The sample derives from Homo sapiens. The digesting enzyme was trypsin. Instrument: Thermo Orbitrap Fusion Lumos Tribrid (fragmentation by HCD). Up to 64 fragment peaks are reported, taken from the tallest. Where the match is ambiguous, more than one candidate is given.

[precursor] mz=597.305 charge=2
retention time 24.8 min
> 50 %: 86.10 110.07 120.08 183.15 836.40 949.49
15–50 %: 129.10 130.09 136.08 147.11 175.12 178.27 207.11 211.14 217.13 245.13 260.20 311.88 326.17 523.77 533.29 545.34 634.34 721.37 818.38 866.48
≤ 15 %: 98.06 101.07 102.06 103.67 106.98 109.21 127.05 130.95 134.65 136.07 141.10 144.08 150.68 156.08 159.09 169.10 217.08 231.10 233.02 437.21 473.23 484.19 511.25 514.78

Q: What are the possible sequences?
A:
1. FPLDSTGSELK (near certain)

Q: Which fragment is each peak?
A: 120.08 (Imm-F) | 836.40 (y8) | 86.10 (Imm-L/I) | 183.15 (int(PL-CO)) | 949.49 (y9) | 147.11 (y1) | 523.77 (y10²⁺) | 217.13 (a2) | 326.17 (int(PLD)) | 721.37 (y7) | 245.13 (b2) | 211.14 (int(PL)) | 260.20 (y2) | 634.34 (y6) | 130.09 (y1-NH3) | 129.10 (y1-H2O) | 533.29 (y5) | 217.08 (int(SE)) | 102.06 (Imm-E)

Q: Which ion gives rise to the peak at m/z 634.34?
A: The ion y6 accounts for m/z 634.34: the last 6 residues (TGSELK), charge 1+.